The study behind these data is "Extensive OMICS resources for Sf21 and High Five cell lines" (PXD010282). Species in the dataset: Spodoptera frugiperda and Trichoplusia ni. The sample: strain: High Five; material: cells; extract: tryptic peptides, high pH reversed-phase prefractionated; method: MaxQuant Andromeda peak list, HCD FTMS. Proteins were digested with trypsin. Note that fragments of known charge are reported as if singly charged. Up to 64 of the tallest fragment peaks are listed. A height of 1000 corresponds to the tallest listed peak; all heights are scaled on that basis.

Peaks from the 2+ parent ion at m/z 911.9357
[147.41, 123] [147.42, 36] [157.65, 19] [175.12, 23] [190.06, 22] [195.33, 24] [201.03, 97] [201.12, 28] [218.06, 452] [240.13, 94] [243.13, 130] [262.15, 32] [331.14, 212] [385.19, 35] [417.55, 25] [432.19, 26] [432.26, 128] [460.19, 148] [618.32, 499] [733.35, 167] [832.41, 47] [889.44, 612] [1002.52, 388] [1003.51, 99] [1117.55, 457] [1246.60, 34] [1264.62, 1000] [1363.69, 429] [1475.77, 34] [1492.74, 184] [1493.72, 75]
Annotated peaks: 175.12 (y1); 190.06 (a2); 201.12 (internal LS); 218.06 (b2); 243.13 (internal IE); 262.15 (y2); 331.14 (b3); 432.19 (a4); 432.26 (y4); 460.19 (b4); 618.32 (y6); 733.35 (y7); 832.41 (y8); 889.44 (y9); 1002.52 (y10); 1117.55 (y11); 1246.60 (y12-H2O); 1264.62 (y12); 1363.69 (y13); 1492.74 (y14)
Candidates, best first:
1) GC[+57.0215]IEVFDLGVDGEGLSR (confident)
Elemental formula: C77H123N21O28S
Monoisotopic mass: 1821.8567 Da
Mass error: +0.1 ppm
Explained intensity: 88%
Cleavages seen: 13 of 16
From protein: Nuclear pore complex protein Nup154 (LOC113504413, A0A7E5WNZ7)
Residues whose order the peaks leave open: G1-C2, G12-E13, G14-L15